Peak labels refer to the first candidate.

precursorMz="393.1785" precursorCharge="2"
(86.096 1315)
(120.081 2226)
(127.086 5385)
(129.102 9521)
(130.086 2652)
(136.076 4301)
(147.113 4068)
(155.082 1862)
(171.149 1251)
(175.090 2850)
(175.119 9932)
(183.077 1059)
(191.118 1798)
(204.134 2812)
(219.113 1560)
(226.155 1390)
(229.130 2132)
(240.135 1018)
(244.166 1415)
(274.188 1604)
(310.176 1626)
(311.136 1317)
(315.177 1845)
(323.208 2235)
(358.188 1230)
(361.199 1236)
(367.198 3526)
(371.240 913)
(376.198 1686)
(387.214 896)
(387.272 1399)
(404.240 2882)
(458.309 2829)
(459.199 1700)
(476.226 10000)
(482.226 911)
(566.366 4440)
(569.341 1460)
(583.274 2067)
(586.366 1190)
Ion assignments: {"147.113": "y1 +K", "204.134": "y2 +G", "367.198": "y3 +Y", "482.226": "y4 +D", "583.274": "y5 +T", "129.102": "y1-H2O", "130.086": "y1-NH3", "175.090": "a2", "136.076": "imm Y"}
Sequence: AMTDYGK
Match probability: 0.99
Also possible: n/a
PTMs: none
Formula: C33H52N8O12S
Error: -0.1 ppm
Cleavages seen: 5 of 6
Neutral mass: 784.342 Da

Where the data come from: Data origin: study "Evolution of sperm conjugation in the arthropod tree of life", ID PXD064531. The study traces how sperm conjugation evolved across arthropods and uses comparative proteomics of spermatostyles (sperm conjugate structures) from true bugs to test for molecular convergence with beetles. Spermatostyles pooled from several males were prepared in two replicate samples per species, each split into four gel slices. Sample conditions: organism: Cuerna striata; material: spermatostyles (pooled from several males); extract: SDS-PAGE gel slice, in-gel tryptic digest; fraction: gel slice 3. Digested with trypsin. The experiment used Orbitrap Fusion Lumos as its mass spectrometer.